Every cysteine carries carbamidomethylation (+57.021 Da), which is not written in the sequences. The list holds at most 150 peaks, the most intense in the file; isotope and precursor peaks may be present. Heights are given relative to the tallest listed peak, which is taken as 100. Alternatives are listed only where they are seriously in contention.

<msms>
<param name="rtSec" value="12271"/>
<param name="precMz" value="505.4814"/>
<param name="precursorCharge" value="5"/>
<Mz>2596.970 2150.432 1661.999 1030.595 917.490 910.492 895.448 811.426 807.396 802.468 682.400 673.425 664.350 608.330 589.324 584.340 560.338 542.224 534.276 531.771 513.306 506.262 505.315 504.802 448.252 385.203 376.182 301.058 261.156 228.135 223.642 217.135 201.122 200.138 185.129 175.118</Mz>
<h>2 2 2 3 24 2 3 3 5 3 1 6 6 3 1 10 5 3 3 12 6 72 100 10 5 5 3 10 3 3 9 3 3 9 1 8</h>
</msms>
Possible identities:
* AKALEAVEQHGIVFIDEIDKVAK (probable, 90%)
Formula: C114H187N29O35; Theoretical neutral mass: 2522.3744 Da; Mass error: -1.5 ppm; Intensity explained: 21%; Protein: ATP-dependent protease ATPase subunit HslU (hslU, Q88D27); Location: 241-263; Protein's organism: Pseudomonas putida; Neutral mass: 2522.371 Da
Labelled peaks: y8 (917.49), b6 (584.34), b2 (200.14), y6 (673.43), b5 (513.31), y5 (560.34), y2-NH3 (201.12), y9 (1030.60), y7 (802.47), y10^2+ (589.32), int AL (185.13)

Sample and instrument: Sample from Pseudomonas putida KT2440. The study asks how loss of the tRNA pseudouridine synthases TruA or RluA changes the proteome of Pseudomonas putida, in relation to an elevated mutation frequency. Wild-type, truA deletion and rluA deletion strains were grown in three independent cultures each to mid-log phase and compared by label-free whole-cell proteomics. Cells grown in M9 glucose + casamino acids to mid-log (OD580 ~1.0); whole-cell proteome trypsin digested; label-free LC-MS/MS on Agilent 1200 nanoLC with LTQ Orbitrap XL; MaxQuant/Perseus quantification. Digested with trypsin. Run on LTQ Orbitrap XL.